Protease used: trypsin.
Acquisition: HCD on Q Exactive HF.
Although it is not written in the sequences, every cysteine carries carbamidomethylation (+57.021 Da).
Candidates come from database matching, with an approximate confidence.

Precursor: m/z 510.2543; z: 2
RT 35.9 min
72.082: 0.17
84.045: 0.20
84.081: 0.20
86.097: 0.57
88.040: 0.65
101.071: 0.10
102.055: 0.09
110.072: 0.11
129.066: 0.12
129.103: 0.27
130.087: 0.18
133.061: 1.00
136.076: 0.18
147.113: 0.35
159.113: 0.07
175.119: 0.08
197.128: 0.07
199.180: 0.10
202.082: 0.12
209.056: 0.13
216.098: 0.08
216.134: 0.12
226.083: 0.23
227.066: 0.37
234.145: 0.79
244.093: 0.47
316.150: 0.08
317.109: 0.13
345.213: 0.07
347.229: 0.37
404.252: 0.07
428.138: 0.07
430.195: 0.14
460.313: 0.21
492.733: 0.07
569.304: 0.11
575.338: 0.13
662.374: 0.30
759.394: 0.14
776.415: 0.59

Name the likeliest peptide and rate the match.
- DQNSDLLSK (prob. 99%)

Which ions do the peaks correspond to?
84.05,imm. Q-NH3
84.08,imm. K-NH3
86.10,imm. L/I
88.04,a1
101.07,imm. Q
129.10,y1-H2O
130.09,y1-NH3
147.11,y1
202.08,internal-NS
216.10,a2
216.13,y2-H2O
226.08,b2-H2O
227.07,b2-NH3
234.15,y2
244.09,b2
316.15,internal-SDL
317.11,internal-NSD
347.23,y3
428.14,b4-NH3
430.20,internal-NSDL
460.31,y4
575.34,y5
662.37,y6
759.39,y7-NH3
776.42,y7

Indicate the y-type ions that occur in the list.
y1, y2, y3, y4, y5, y6 and y7.

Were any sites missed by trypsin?
No.

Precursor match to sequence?
Calculated m/z: 510.2538; error: +0.9 ppm.